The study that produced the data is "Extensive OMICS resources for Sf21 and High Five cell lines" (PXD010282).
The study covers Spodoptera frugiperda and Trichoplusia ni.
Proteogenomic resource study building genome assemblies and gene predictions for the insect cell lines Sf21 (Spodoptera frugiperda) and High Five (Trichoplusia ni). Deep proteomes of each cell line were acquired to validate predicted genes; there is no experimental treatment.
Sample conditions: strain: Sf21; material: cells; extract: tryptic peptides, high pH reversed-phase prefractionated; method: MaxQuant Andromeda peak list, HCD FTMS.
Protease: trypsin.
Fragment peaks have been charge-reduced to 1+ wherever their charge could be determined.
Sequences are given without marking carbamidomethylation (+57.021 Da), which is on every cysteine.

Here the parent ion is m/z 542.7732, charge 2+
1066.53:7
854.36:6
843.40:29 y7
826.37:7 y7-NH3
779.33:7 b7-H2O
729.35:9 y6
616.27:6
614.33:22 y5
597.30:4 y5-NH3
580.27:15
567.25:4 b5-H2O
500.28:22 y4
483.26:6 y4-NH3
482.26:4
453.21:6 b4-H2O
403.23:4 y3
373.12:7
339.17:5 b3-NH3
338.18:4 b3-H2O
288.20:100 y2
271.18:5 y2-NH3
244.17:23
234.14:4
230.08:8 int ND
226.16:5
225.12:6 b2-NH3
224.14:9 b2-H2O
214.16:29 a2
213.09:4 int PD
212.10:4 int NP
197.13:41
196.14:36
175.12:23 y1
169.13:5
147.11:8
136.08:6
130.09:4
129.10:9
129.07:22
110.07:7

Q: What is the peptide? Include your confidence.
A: QINDNPDLR (almost certain, 99%)

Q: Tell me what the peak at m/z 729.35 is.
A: The peak at m/z 729.35 belongs to y6, i.e. the last 6 residues (DNPDLR), charge 1+.

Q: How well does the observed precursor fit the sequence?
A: The computed m/z is 542.7727; the error is therefore +0.9 ppm.

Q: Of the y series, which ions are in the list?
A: y1, y2, y3, y4, y5, y6 and y7.

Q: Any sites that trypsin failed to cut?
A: No.